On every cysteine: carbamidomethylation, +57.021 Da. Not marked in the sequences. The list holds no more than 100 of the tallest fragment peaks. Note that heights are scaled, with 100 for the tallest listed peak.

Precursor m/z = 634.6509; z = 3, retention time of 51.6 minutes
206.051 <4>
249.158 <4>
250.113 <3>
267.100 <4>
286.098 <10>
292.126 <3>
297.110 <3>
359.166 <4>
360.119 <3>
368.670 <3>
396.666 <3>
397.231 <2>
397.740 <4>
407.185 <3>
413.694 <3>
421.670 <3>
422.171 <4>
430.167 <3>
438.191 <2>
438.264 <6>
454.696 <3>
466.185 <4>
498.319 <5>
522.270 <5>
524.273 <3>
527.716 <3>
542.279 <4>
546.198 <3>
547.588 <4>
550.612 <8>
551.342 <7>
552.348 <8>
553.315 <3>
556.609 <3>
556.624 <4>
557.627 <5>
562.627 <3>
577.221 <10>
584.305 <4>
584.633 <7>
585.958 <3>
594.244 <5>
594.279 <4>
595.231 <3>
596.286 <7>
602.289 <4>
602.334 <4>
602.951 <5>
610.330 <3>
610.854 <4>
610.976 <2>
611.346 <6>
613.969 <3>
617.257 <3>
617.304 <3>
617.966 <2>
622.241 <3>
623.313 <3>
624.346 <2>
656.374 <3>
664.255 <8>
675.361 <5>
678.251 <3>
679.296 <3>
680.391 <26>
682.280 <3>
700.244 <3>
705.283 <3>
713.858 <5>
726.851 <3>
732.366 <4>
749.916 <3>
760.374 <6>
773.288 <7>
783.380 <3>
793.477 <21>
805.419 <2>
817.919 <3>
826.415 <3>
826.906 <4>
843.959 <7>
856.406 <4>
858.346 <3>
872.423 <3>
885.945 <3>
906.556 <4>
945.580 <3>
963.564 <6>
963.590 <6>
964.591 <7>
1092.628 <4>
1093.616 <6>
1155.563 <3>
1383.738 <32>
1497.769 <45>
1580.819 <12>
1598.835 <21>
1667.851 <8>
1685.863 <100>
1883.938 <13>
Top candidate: DTSTNYQEGLLELYKK
Probability: 0.99
Could also be: none
Monoisotopic mass: 1900.9418 Da
Precursor error: -5.8 ppm
Bond coverage: 12 of 15
Measured neutral mass: 1900.931 Da
Fragment matches: 286.098 [b3-H2O], 292.126 [YQ internal], 438.264 [y3], 551.342 [y4], 562.627 [y14+++], 602.334 [y10-NH3++], 610.854 [y10++], 664.255 [b6-H2O], 680.391 [y5], 682.280 [b6], 793.477 [y6], 906.556 [y7], 945.580 [y8-H2O], 963.590 [y8], 964.591 [y8 M+1], 1092.628 [y9], 1383.738 [y11], 1497.769 [y12], 1580.819 [y13-H2O], 1598.835 [y13], 1667.851 [y14-H2O], 1685.863 [y14]

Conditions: Protein digestion was performed with trypsin.